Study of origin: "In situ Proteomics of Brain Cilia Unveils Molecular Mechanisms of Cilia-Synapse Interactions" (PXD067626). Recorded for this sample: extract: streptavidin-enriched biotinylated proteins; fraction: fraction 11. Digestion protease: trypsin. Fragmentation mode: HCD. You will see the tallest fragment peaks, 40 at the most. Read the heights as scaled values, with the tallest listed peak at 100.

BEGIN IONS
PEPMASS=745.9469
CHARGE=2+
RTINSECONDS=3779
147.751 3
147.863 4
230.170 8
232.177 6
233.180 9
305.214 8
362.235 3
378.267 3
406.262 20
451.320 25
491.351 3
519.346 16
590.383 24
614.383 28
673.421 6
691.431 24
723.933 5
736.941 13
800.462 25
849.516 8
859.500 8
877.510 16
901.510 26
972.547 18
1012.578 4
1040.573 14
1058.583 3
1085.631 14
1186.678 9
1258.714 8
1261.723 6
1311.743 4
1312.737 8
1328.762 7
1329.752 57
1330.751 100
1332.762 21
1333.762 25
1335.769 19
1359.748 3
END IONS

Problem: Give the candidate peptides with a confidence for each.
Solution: [TMTpro]-TLATWYK[TMTpro] (confidence 0.99)

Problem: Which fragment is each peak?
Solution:
  305.21 tag ion
  378.27 a1
  406.26 b1
  451.32 y1
  491.35 a2
  519.35 b2
  590.38 b3
  614.38 y2
  673.42 b4-H2O
  691.43 b4
  736.94 precursor-H2O++
  800.46 y3
  849.52 a5
  859.50 b5-H2O
  877.51 b5
  901.51 y4
  972.55 y5
  1012.58 a6
  1040.57 b6
  1085.63 y6